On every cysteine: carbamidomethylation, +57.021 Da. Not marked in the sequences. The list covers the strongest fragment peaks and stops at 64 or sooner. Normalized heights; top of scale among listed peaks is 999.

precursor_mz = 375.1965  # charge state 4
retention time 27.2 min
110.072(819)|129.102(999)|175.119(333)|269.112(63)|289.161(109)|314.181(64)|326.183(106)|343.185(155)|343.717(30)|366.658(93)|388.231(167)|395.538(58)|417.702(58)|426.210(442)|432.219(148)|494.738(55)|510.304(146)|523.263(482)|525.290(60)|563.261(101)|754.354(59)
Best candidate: GGKAPVHPNDHVNR
Reliability: firm
Mods: none
Formula: C63H100N24O19
Monoisotopic mass: 1496.7597 Da
Explained intensity: 54%
Bond coverage: 8 of 13
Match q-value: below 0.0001
Source protein: Fumarate hydratase class II (fumC, Q88M20)
Protein positions: 121-134
Taxon: Pseudomonas putida
Neutral mass: 1496.757 Da
Order not shown by the fragments: G1-A4, P5-V6, N9-D10
Interpreted peaks:
110.072(819) <immonium H>|129.102(999) <?>|175.119(333) <y1>|269.112(63) <?>|289.161(109) <y2>|314.181(64) <b4>|326.183(106) <?>|343.185(155) <?>|343.717(30) <?>|366.658(93) <?>|388.231(167) <y3>|395.538(58) <y10^3>|417.702(58) <y7-NH3^2>|426.210(442) <y7^2>|432.219(148) <?>|494.738(55) <y8^2>|510.304(146) <b6>|523.263(482) <?>|525.290(60) <y4>|563.261(101) <internal-PNDHV>|754.354(59) <y6>

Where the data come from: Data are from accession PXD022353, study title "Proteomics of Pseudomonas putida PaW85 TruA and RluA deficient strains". The sample analysed here came from Pseudomonas putida KT2440. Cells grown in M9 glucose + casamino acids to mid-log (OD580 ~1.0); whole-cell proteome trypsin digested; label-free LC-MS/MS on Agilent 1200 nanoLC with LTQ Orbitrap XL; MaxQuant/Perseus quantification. Recorded for this sample: strain: PaW85 (KT2440 isogenic); material: whole cells; genotype: wild type; medium: M9 glucose + casamino acids; time: mid-log phase. The peptides result from digestion with trypsin. Data acquired on LTQ Orbitrap XL.